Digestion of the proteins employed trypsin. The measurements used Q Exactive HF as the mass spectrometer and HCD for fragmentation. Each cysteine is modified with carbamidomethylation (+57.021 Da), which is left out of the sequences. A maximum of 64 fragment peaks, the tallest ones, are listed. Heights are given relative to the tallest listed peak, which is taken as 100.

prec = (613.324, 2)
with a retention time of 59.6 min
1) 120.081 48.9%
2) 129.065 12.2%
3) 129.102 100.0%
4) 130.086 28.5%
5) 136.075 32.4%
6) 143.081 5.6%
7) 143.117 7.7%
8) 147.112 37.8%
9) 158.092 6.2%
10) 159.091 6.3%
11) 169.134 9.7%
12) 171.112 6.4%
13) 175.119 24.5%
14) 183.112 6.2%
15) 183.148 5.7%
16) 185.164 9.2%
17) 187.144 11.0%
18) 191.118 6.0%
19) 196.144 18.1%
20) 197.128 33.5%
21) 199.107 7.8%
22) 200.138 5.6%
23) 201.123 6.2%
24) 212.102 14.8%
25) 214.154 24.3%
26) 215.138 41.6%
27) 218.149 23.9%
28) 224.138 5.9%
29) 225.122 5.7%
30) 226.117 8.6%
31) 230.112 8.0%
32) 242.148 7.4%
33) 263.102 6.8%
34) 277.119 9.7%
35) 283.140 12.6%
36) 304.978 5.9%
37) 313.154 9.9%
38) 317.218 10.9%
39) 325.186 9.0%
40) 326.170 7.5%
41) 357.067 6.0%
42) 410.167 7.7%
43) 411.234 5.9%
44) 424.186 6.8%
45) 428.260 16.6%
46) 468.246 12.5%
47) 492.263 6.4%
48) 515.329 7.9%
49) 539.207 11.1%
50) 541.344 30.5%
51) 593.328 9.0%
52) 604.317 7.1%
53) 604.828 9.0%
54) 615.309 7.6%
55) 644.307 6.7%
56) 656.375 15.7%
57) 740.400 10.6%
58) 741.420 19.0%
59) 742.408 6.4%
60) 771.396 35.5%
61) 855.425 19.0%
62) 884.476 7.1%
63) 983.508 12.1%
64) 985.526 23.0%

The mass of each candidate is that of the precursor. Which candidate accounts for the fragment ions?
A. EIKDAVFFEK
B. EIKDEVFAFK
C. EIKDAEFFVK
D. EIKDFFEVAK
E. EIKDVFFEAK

Option D, EIKDFFEVAK. Counting the matched b and y ions gives 5 for A, 6 for B, 5 for C, 8 for D and 6 for E.

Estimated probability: 0.99
Fragment annotation:
y1-H2O 129.102
imm. F 120.081
a2 215.138
y1 147.112
y1-NH3 130.086
y2 218.149
y7 855.425
b4-H2O 468.246
y8 983.508
y3 317.218
y6 740.400
y5 593.328
int. DFF 410.167
b5-H2O 615.309
precursor-H2O++ 604.317
int. FFE 424.186
y8++ 492.263
y2-NH3 201.123
b2-H2O 225.122
y2-H2O 200.138